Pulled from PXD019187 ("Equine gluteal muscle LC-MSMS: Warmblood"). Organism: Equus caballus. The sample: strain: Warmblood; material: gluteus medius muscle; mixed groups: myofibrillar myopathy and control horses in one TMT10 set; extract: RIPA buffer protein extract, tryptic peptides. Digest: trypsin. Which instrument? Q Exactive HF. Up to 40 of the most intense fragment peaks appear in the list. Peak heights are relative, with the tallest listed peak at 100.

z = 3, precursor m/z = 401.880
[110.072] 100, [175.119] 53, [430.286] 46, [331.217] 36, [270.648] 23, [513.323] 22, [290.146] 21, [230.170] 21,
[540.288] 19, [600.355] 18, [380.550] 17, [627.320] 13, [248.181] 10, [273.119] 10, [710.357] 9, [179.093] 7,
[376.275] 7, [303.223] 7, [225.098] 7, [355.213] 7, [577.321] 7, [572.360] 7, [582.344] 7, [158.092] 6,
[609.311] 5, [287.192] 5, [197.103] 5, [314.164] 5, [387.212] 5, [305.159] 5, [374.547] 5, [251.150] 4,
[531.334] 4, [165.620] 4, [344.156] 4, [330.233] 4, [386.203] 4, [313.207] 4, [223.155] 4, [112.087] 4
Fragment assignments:
175.119  y(1) +R
290.146  y(2) +D
540.288  y(4) +HL
270.648  y(4)^2+
627.320  y(5) +S
314.164  y(5)^2+
331.217  b(1) +(+229.16)-T
430.286  b(2) +V
577.321  b(3) +M(+15.99)
158.092  y(1)-NH3
273.119  y(2)-NH3
386.203  y(3)-NH3
609.311  y(5)-H2O
305.159  y(5)-H2O^2+
710.357  y(6)-CH4SO
513.323  b(3)-CH4SO
600.355  b(4)-CH4SO
303.223  a(1)
380.550  p-CH4SO^3+
197.103  internal SH-CO
223.155  internal HL-CO
225.098  internal SH
251.150  internal HL
110.072  immonium H
112.087  immonium R-NH3
230.170  intact tag
Peptide call: (+229.16)-TVM(+15.99)SHLDR
Probability correct: 99%
Other possibilities: none found
Chemical formula: C47[13C]4H87N14[15N]O16S; Calculated monoisotopic mass: 1202.6280 Da; Share of listed intensity explained: 85%; Bonds covered: 6 of 7; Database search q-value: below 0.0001; From protein: N-acetyltaurine hydrolase (PTER, A0A3Q2GT70); Location: 226-233; Order not fixed by the main ion series: H5-L6